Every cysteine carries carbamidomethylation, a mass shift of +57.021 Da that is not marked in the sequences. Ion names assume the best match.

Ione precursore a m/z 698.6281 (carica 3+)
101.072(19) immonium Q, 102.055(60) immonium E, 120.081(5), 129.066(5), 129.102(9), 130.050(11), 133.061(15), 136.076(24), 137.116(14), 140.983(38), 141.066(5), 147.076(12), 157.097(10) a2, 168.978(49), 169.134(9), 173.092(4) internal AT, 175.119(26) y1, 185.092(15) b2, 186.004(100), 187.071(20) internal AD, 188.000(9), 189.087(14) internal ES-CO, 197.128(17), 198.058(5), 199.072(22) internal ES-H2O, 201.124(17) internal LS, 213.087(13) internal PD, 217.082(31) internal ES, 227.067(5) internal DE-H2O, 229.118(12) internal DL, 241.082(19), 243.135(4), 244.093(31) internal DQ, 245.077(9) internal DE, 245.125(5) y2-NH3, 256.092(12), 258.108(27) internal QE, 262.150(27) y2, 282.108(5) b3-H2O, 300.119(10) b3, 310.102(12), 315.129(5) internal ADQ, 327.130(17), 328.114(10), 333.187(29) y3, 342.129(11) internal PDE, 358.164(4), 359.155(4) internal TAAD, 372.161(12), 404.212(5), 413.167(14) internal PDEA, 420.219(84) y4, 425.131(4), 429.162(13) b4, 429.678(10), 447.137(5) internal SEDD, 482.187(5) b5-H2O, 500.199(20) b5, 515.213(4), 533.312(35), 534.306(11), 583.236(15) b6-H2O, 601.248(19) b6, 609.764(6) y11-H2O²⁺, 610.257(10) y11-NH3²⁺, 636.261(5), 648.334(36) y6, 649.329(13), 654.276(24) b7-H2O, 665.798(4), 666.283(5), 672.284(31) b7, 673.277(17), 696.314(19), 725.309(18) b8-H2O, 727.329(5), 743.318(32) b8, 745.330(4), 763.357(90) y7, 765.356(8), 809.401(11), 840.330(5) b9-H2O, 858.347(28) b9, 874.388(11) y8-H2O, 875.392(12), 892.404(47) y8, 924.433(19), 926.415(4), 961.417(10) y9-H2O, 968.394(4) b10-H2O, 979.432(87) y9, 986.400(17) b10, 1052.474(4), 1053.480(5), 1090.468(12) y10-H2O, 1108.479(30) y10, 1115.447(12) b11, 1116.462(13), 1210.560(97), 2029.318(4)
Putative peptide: SPDEATAADQESEDDLSASR (99%)
Mods: none; Formula: C81H128N24O41; Explained intensity: 60%; Bonds covered: 17 of 19; Protein match: FERM, ARHGEF and pleckstrin domain-containing protein 1 (FARP1, Q9Y4F1); Residues: 878-897; Taxon: Homo sapiens; Measured neutral mass: 2092.862 Da; Residues whose order the peaks leave open: S1-P2, D15-L16

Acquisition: Sample organism: Homo sapiens. Protein cleavage by trypsin. Fragmented by HCD.